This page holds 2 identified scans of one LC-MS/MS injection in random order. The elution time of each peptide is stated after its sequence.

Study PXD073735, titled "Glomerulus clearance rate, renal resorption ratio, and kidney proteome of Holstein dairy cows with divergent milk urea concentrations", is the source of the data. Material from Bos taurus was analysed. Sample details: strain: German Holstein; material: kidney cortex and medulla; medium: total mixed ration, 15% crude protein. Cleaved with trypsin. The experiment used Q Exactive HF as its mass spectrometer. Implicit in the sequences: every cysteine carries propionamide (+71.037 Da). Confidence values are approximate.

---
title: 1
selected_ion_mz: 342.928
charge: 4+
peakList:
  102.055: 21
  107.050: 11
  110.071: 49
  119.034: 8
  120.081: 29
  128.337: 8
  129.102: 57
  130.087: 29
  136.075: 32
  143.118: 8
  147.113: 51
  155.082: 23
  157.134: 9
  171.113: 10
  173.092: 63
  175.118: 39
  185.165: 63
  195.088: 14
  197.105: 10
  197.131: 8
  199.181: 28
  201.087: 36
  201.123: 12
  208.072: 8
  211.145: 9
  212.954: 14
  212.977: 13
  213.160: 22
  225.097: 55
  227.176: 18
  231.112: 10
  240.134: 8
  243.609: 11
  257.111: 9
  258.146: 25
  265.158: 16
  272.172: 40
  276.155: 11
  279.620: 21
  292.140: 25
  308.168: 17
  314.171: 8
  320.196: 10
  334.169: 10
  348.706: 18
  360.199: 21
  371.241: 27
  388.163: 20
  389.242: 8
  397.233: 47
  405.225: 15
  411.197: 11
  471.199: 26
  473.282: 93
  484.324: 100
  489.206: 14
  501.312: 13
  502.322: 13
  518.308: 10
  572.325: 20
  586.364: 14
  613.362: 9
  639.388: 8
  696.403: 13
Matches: {"SHYTSPGHIIEK": 0.99}
Annotation:
imm. E 102.06
imm. H 110.07
y1-H2O 129.10
y1-NH3 130.09
imm. Y 136.08
y1 147.11
a2 197.11
b2 225.10
y2-H2O 258.15
y7+++ 265.16
y2 276.16
b5-H2O++ 279.62
PGH internal 292.14
y5++ 320.20
y6++ 348.71
b3 388.16
y3 389.24
y7++ 397.23
PGHI internal 405.23
b4-H2O 471.20
b4 489.21
y4 502.32
PGHII internal 518.31
y5 639.39
y6 696.40
Eluted at 23.6 min

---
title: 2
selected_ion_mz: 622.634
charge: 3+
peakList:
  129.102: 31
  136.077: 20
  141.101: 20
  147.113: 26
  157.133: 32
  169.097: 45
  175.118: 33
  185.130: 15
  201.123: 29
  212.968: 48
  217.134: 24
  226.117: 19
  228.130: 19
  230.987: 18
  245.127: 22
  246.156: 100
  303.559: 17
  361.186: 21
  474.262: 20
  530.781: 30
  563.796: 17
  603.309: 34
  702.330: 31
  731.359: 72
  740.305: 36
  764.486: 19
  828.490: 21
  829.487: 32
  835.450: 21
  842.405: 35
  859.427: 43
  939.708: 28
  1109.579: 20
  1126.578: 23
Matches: {"TCFSMVPAVQQELDAR": 0.99}
Annotation:
PA-CO internal 141.10
PA internal 169.10
y1 175.12
y2 246.16
y3 361.19
y4 474.26
y10++ 563.80
y5 603.31
y6 731.36
b6 740.31
y7-NH3 842.41
y7 859.43
y10 1126.58
Eluted at 67.3 min